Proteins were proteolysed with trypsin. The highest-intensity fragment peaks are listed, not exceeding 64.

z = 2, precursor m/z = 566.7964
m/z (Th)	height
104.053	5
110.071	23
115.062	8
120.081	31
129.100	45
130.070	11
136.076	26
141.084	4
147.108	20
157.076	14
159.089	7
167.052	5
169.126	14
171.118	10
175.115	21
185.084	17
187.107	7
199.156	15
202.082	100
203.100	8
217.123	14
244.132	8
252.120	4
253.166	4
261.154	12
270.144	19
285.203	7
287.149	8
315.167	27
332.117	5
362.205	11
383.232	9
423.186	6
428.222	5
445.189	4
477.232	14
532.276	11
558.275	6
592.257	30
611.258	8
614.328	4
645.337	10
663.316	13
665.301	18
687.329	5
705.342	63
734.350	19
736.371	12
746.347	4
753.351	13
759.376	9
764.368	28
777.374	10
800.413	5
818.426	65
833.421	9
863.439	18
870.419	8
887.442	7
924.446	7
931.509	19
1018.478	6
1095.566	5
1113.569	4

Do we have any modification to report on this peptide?
No.

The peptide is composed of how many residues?
10 residues long.

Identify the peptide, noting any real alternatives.
SNILIDDTNK
Match confidence: 99%

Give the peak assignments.
b2 202.082
y2-NH3 244.132
y2 261.154
b3 315.167
y3 362.205
y4 477.232
y5 592.257
y6-H2O 687.329
y6 705.342
y7-H2O 800.413
y7 818.426
y8 931.509

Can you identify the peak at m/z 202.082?
mz=202.082; ion=b2; description=the first 2 residues (SN), charge 1+

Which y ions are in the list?
y2, y3, y4, y5, y6, y7 and y8.

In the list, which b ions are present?
b2 and b3.

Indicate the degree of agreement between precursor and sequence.
The calculated m/z equals 566.7959; accordingly, the error equals +1.0 ppm.